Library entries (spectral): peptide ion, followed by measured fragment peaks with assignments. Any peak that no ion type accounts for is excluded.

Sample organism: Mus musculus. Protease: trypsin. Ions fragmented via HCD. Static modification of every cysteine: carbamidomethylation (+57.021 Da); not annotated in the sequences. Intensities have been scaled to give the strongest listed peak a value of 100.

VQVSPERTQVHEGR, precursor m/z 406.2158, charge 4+
110.072 18 immonium H
159.113 21 VS-CO internal
175.119 9 y1
187.108 10 VS internal
200.139 15 a2
210.124 7 b2-H2O
211.108 17 b2-NH3
228.134 21 b2
232.141 27 y2
249.625 17 y4++
361.183 19 y3
403.543 63 y10+++
432.554 33 y11+++
491.762 10 y8++
498.242 23 y4
556.285 11 y9++
596.298 10 y10-NH3++
597.311 9 y5
604.811 100 y10++
639.817 9 y11-NH3++
648.326 96 y11++
697.858 5 y12++
698.365 6 y12++ iso1
Match confidence: 0.99

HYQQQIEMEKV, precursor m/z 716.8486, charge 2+
102.055 14 immonium E
104.053 13 immonium M
110.072 100 immonium H
136.076 13 immonium Y
229.155 11 y2-NH3
240.134 61 EK-H2O internal
246.181 60 y2
257.124 9 QQ internal
258.145 14 EK internal
261.090 10 EM internal
273.135 56 a2
301.129 67 b2
343.156 9 b5++
375.224 11 y3
411.177 26 b3-H2O
506.264 9 y4
557.247 11 b4
635.306 8 y5
685.305 34 b5
798.390 25 b6
927.431 37 b7
1058.468 14 b8
1115.539 8 y9-NH3
1132.562 8 y9
1187.514 19 b9
1295.628 8 y10
Match confidence: 0.99

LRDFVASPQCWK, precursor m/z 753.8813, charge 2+
120.081 21 immonium F
129.102 40 y1-H2O
130.086 33 y1-NH3
133.043 31 immonium C(cam)
147.113 50 y1
159.092 100 immonium W
226.119 32 PQ internal
253.166 28 b2-NH3
270.193 16 b2
316.165 15 y2-NH3
333.192 62 y2
385.220 18 b3
386.150 19 PQC internal
493.223 58 y3
631.356 24 b5
702.393 43 b6
718.334 50 y5
745.366 14 parent-NH3++
761.432 18 a7
771.415 22 b7-H2O
789.426 91 b7
805.366 22 y6
876.404 24 y7
986.542 30 a9
1014.536 63 b9
1146.573 32 a10
1174.568 44 b10
1332.649 20 a11
1360.650 15 b11
Match confidence: 0.99